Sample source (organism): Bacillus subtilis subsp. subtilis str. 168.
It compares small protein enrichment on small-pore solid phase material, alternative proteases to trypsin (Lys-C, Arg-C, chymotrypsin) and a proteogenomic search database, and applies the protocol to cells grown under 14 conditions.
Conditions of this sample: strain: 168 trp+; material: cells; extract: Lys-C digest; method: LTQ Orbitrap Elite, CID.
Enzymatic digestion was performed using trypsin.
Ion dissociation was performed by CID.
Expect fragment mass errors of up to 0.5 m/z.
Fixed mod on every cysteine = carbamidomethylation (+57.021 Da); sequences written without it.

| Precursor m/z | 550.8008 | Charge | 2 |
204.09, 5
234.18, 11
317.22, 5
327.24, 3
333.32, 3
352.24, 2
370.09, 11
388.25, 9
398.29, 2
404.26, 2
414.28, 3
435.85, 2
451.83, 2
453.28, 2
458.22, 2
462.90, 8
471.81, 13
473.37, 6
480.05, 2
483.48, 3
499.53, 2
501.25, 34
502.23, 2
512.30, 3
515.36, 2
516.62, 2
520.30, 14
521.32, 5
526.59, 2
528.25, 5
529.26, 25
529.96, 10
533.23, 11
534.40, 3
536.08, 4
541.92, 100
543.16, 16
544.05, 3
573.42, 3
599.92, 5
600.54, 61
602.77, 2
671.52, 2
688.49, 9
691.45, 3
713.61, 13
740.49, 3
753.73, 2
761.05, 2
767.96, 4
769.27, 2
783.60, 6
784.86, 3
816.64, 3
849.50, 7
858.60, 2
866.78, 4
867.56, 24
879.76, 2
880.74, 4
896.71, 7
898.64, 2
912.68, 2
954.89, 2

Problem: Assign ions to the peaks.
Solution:
y(2) +SK: 234.18
y(3) +V: 333.32
y(6) +GPL: 600.54
y(7) +I: 713.61
y(9)^2+ +TQ: 471.81
b(3) +(carb)-DTQ: 388.25
b(4) +I: 501.25
b(8): 867.56
y(9)-H2O^2+: 462.90
b(3)-H2O: 370.09
b(8)-H2O: 849.50
a(4): 473.37
a(7): 740.49
precursor-H2O^2+: 541.92
b(4) isotope: 502.23

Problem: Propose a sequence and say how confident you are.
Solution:
#1 (carb)-DTQIGPLVSK - high, 85%
#2 something else - very low, 15%